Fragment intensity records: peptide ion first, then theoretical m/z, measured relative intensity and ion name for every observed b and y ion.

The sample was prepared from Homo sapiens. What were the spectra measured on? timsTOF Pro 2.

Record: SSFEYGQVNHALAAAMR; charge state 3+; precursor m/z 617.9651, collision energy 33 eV
377.197 (51) [y3]; 448.234 (18) [y4]; 451.182 (62) [b4]; 477.751 (54) [y9²⁺]; 519.271 (23) [y5]
527.285 (72) [y10²⁺]; 614.246 (27) [b5]; 619.825 (62) [y12²⁺]; 632.355 (33) [y6]; 701.356 (61) [y13²⁺]
703.392 (71) [y7]; 765.878 (100) [y14²⁺]; 839.388 (33) [b16²⁺]; 839.412 (66) [y15²⁺]; 840.451 (56) [y8]
882.928 (88) [y16²⁺]; 954.494 (28) [y9]

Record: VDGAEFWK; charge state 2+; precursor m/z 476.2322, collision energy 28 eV
272.124 (20) [b3]; 333.192 (50) [y2]; 480.261 (26) [y3]; 609.303 (30) [y4]; 680.340 (27) [y5]
737.362 (82) [y6]; 805.352 (18) [b7]; 852.389 (100) [y7]

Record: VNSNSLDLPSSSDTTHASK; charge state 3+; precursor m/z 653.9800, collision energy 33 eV
301.151 (46) [b3]; 442.241 (39) [y4]; 467.217 (66) [y9²⁺]; 502.226 (27) [b5]; 543.289 (44) [y5]
559.260 (100) [y11²⁺]; 615.802 (50) [y12²⁺]; 644.336 (27) [y6]; 729.857 (44) [y14²⁺]; 730.337 (23) [b7]
759.363 (50) [y7]; 873.911 (5) [y17²⁺]; 933.427 (31) [y9]; 1020.459 (36) [y10]; 1117.512 (27) [y11]

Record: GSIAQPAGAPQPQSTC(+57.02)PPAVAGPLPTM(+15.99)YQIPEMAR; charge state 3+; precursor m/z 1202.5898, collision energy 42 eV
329.182 (51) [b4]; 457.241 (31) [b5]; 603.292 (56) [y5]; 625.330 (17) [b7]; 676.820 (74) [y11²⁺]
682.352 (44) [b8]; 716.376 (39) [y6]; 753.389 (27) [b9]; 781.889 (38) [y13²⁺]; 810.400 (100) [y14²⁺]
844.435 (38) [y7]; 845.918 (4) [y15²⁺]; 895.452 (59) [y16²⁺]; 978.500 (36) [b11]; 979.497 (39) [y18²⁺]
1028.024 (35) [y19²⁺]; 1203.612 (27) [b13]; 1314.635 (64) [y24²⁺]; 1352.634 (8) [y11]; 1427.190 (20) [y26²⁺]
1551.722 (25) [b16]; 1562.771 (29) [y13]; 1575.265 (47) [y30²⁺]; 1619.792 (25) [y14]

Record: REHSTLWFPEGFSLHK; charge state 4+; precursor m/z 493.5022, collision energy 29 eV
284.172 (76) [y2]; 286.151 (84) [b2]; 306.148 (69) [b5²⁺]; 397.256 (31) [y3]; 423.210 (87) [b3]
455.730 (100) [b7²⁺]; 457.740 (69) [y8²⁺]; 484.288 (55) [y4]; 529.264 (65) [b8²⁺]; 611.290 (46) [b5]
624.314 (35) [y10²⁺]; 631.356 (54) [y5]; 688.378 (63) [y6]; 724.374 (76) [b6]; 817.420 (62) [y7]
910.453 (53) [b7]; 914.473 (27) [y8]

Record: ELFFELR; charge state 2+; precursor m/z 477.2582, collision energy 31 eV
288.203 (16) [y2]; 417.246 (100) [y3]; 537.271 (17) [b4]; 564.314 (95) [y4]; 711.382 (86) [y5]
824.466 (18) [y6]

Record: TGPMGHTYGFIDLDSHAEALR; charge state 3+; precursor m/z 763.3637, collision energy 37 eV
288.203 (56) [y2]; 559.320 (40) [y5]; 563.778 (83) [y10²⁺]; 695.827 (100) [b13²⁺]; 696.379 (58) [y6]
722.365 (70) [y13²⁺]; 753.340 (95) [b14²⁺]; 783.411 (53) [y7]; 854.420 (32) [y15²⁺]; 898.438 (32) [y8]
1126.549 (25) [y10]

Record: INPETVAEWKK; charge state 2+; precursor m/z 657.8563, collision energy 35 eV
228.134 (68) [b2]; 275.208 (44) [y2]; 454.230 (54) [b4]; 461.287 (61) [y3]; 590.330 (69) [y4]
661.367 (38) [y5]; 725.383 (46) [b7]; 760.435 (100) [y6]; 861.483 (57) [y7]; 990.525 (36) [y8]
1087.578 (69) [y9]; 1201.621 (42) [y10]

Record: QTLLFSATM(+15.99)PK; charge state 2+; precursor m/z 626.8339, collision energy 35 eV
343.198 (91) [b3]; 650.318 (88) [y6]; 797.386 (100) [y7]; 910.470 (84) [y8]; 1023.554 (81) [y9]

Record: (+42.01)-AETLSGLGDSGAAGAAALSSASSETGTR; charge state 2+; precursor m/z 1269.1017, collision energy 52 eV
333.188 (78) [y3]; 344.145 (47) [b3]; 434.236 (60) [y4]; 457.229 (69) [b4]; 544.261 (62) [b5]
563.278 (32) [y5]; 601.283 (39) [b6]; 650.310 (48) [y6]; 714.367 (80) [b7]; 737.342 (100) [y7]
771.388 (36) [b8]; 808.380 (25) [y8]; 886.415 (51) [b9]; 895.412 (35) [y9]; 973.447 (44) [b10]
982.444 (40) [y10]; 1030.469 (33) [b11]; 1095.528 (40) [y11]; 1101.506 (23) [b12]; 1166.565 (27) [y12]
1172.543 (52) [b13]; 1237.602 (31) [y13]; 1365.661 (23) [y15]; 1371.639 (47) [b16]; 1436.698 (37) [y16]